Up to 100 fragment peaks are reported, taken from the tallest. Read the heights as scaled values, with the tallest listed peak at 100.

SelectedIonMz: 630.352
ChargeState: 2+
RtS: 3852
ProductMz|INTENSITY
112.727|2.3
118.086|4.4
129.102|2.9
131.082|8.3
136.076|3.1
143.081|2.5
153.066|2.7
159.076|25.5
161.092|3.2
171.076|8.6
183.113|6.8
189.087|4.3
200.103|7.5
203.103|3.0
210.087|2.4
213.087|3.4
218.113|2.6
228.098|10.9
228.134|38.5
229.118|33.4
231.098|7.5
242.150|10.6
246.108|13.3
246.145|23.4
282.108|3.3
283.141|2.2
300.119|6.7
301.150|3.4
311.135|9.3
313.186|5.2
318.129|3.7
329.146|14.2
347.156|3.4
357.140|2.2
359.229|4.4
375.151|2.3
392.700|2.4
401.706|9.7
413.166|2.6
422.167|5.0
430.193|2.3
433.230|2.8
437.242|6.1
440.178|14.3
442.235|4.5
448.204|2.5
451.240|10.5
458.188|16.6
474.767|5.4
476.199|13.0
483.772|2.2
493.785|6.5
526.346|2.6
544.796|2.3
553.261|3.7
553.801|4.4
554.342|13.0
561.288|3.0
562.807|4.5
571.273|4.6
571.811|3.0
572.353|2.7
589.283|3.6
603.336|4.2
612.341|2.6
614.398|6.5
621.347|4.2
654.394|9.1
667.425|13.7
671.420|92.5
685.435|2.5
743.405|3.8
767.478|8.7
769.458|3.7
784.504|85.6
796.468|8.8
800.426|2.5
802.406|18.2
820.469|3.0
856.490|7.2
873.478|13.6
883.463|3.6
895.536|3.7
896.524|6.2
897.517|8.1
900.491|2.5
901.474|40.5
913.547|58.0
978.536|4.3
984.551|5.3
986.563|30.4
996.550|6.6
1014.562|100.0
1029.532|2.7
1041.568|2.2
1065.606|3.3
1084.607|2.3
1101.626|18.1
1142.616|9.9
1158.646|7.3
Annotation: 118.086 y1 +V; 246.145 y2 +Q; 359.229 y3 +I; 614.398 y5 +RV; 671.420 y6 +G; 784.504 y7 +I; 913.547 y8 +E; 1101.626 y10 +ST; 1158.646 y11 +G; 159.076 b2 +TG; 246.108 b3 +S; 347.156 b4 +T; 476.199 b5 +E; 589.283 b6 +I; 802.406 b8 +GR; 401.706 b8^2+; 901.474 b9 +V; 451.240 b9^2+; 1014.562 b10 +I; 1142.616 b11 +Q; 571.811 b11^2+; 228.134 y2-H2O; 229.118 y2-NH3; 654.394 y6-NH3; 767.478 y7-NH3; 895.536 y8-H2O; 896.524 y8-NH3; 1084.607 y10-NH3; 228.098 b3-H2O; 329.146 b4-H2O; 458.188 b5-H2O; 571.273 b6-H2O; 392.700 b8-H2O^2+; 883.463 b9-H2O; 442.235 b9-H2O^2+; 996.550 b10-H2O; 562.807 b11-H2O^2+; 131.082 a2; 218.113 a3; 448.204 a5; 561.288 a6; 873.478 a9; 986.563 a10; 621.347 prec-H2O^2+; 161.092 ST-CO internal; 171.076 ST-H2O internal; 189.087 ST internal; 203.103 TE-CO internal; 213.087 TE-H2O internal; 231.098 TE internal; 242.150 IQ internal; 300.119 STE-H2O internal; 318.129 STE internal; 375.151 GSTE internal
Top candidate: TGSTEIGRVIQV
Reliability: very strong, 99%
Competing matches: none
Modified residues: none
Calculated monoisotopic mass: 1258.6881 Da
Explained intensity: 80%
Source protein: Aldehyde dehydrogenase, mitochondrial (ALDH2, P05091)
Protein positions: 261-272
Organism: Homo sapiens
Neutral mass: 1258.689 Da
Order not shown by the fragments: none

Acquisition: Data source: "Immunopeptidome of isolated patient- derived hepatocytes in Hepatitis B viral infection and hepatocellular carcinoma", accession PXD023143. Sample organism: Homo sapiens. These peptides were analyzed without prior protease digestion. MS instrument: Orbitrap Fusion Lumos | fragmentation: HCD.